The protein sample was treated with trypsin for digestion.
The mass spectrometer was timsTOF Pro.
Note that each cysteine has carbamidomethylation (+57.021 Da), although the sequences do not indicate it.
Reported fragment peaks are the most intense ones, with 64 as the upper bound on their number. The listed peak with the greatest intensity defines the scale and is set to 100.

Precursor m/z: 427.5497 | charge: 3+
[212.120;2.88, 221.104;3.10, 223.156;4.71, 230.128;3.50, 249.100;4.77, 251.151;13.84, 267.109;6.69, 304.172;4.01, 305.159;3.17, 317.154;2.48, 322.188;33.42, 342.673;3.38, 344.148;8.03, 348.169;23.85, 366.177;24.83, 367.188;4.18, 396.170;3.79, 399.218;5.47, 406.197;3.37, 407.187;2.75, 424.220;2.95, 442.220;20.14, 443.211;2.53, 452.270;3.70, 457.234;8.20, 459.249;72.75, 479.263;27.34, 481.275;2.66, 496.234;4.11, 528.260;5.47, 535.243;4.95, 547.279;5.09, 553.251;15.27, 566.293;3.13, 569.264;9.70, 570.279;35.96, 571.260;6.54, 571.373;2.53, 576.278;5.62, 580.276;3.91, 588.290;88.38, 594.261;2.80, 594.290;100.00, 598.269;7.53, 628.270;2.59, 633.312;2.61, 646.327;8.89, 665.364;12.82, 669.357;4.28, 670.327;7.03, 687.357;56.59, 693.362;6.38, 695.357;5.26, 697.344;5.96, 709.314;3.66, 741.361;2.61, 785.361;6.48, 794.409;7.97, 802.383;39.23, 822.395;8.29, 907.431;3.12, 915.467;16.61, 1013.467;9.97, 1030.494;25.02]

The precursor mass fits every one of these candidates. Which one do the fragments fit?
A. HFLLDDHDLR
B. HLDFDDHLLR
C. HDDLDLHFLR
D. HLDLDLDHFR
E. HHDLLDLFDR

The answer is D, HLDLDLDHFR. Per candidate, the matched b and y ions number 2 for A, 5 for B, 1 for C, 12 for D and 1 for E.

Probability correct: 0.99
What each peak is: 223.156 [a2] | 230.128 [y3++] | 251.151 [b2] | 305.159 [y2-NH3] | 322.188 [y2] | 344.148 [internal DLD] | 348.169 [b3-H2O] | 366.177 [b3] | 442.220 [y3-NH3] | 459.249 [y3] | 479.263 [b4] | 566.293 [a5] | 576.278 [b5-H2O] | 594.290 [b5] | 669.357 [y5-H2O] | 670.327 [y5-NH3] | 687.357 [y5] | 785.361 [y6-NH3] | 794.409 [a7] | 802.383 [y6] | 822.395 [b7] | 915.467 [y7] | 1013.467 [y8-NH3] | 1030.494 [y8]